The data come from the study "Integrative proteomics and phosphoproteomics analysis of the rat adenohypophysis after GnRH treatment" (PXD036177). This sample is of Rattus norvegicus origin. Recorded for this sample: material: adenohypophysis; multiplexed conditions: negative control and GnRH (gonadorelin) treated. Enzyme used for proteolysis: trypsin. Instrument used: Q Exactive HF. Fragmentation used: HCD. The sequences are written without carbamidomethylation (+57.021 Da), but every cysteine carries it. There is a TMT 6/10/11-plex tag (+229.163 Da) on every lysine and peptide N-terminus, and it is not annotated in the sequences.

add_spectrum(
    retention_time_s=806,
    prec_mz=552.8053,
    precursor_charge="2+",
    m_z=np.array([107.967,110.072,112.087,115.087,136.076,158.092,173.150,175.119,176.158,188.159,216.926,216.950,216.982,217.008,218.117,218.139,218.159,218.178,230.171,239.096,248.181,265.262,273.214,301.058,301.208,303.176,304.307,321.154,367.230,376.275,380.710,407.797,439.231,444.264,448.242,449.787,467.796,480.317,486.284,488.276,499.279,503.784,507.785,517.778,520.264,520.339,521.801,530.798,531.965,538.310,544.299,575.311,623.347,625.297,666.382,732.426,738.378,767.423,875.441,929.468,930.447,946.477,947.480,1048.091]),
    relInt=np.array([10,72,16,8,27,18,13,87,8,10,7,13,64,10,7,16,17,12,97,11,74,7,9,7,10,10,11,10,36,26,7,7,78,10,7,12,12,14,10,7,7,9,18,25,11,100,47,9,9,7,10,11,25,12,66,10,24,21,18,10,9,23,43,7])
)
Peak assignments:
m/z 175.119: y1+
m/z 439.231: y3+
m/z 625.297: y5+
m/z 738.378: y6+
m/z 367.230: b1+
m/z 480.317: b2+
m/z 666.382: b4+
m/z 767.423: b5+
m/z 158.092: y1-NH3+
m/z 321.154: y2-NH3+
m/z 544.299: prec-NH3++
m/z 110.072: imm H
m/z 112.087: imm R-NH3
m/z 136.076: imm Y
m/z 230.171: whole tag
Best hit: HIADTYR
Confidence: 0.95
Molecular formula: C46[13C]4H78N13[15N]O14
Monoisotopic mass: 1103.5926 Da
Mass error: +3.1 ppm
Cleavages seen: 5 of 6
Protein match: Inactive hydroxysteroid dehydrogenase-like protein 1 (Hsdl1, Q4V8B7)
Neutral mass: 1103.596 Da
Stretches of unproven order: A3-D4